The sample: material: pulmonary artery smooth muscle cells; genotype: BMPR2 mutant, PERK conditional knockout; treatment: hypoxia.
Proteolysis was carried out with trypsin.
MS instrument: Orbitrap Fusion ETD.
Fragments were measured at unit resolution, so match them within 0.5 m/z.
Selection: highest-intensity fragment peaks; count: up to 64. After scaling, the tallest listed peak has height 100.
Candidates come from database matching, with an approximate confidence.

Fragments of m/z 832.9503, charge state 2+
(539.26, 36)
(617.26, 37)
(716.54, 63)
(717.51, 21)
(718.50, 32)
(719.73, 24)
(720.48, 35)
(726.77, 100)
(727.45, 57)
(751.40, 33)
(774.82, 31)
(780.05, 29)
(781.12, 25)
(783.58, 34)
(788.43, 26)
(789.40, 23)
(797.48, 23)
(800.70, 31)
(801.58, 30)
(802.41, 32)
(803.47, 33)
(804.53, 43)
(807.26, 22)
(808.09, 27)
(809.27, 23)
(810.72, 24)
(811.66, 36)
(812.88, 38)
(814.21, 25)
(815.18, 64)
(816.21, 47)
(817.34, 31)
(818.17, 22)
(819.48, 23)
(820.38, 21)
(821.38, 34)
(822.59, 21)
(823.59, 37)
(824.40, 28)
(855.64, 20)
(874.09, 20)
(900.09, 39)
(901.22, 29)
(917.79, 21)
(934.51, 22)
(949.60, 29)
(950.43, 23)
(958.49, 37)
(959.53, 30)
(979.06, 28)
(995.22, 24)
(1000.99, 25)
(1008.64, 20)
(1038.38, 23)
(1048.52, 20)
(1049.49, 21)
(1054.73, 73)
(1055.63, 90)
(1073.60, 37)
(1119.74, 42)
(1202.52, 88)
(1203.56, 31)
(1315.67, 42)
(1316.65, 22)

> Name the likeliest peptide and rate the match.
  VLHLEDNQVSIIER | 0.99

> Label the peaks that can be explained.
617.26 = y5 | 716.54 = y6 | 717.51 = y6 isotope | 726.77 = y12^2 | 783.58 = y13^2 | 821.38 = b7 | 958.49 = y8 | 1048.52 = b9 | 1073.60 = y9 | 1202.52 = y10 | 1203.56 = y10 isotope | 1315.67 = y11 | 1316.65 = y11 isotope

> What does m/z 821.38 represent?
mz=821.38; ion=b7; description=the first 7 residues (VLHLEDN), charge 1+